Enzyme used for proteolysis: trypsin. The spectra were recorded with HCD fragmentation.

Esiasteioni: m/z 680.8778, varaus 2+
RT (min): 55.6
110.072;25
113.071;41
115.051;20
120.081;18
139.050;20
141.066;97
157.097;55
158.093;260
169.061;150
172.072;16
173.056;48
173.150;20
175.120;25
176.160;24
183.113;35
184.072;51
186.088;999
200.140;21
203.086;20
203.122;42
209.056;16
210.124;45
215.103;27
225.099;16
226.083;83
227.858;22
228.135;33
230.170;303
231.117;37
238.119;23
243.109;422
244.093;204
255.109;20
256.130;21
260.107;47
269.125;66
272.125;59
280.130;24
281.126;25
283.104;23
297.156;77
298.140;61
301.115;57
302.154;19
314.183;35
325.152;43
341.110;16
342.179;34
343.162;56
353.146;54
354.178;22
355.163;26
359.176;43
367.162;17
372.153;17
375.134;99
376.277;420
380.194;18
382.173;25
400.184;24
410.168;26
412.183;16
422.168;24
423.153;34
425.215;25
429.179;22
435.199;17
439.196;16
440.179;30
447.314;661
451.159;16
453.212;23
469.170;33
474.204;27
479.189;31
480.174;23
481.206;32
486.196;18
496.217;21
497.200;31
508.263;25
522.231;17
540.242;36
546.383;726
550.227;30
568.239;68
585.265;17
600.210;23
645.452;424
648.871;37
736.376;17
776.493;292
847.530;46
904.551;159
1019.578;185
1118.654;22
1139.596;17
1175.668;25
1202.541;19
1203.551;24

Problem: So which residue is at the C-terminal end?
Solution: K (lysine).

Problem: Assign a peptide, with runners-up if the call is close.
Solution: NAGVDGAMVVAK[TMT6plex]
Estimated confidence: near certain

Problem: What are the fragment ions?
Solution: 157.097 = int GV | 158.093 = a2 | 169.061 = b2-NH3 | 173.056 = int DG | 186.088 = b2 | 203.086 = int AM | 203.122 = int MV-CO | 215.103 = int VD | 225.099 = b3-H2O | 226.083 = b3-NH3 | 228.135 = int AGV | 230.170 = cleaved tag | 231.117 = int MV | 243.109 = b3 | 244.093 = int DGA | 260.107 = int GAM | 272.125 = int GVD | 302.154 = int AMV | 314.183 = a4 | 325.152 = b4-NH3 | 342.179 = b4 | 343.162 = int AGVD | 359.176 = int GAMV | 375.134 = int DGAM | 376.277 = y1 | 439.196 = b5-H2O | 440.179 = b5-NH3 | 447.314 = y2 | 496.217 = b6-H2O | 497.200 = b6-NH3 | 546.383 = y3 | 568.239 = b7-NH3 | 585.265 = b7 | 645.452 = y4 | 776.493 = y5 | 847.530 = y6 | 904.551 = y7 | 1019.578 = y8 | 1118.654 = y9 | 1175.668 = y10

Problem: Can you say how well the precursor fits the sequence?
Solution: Error +2.0 ppm vs. calculated m/z 680.8764.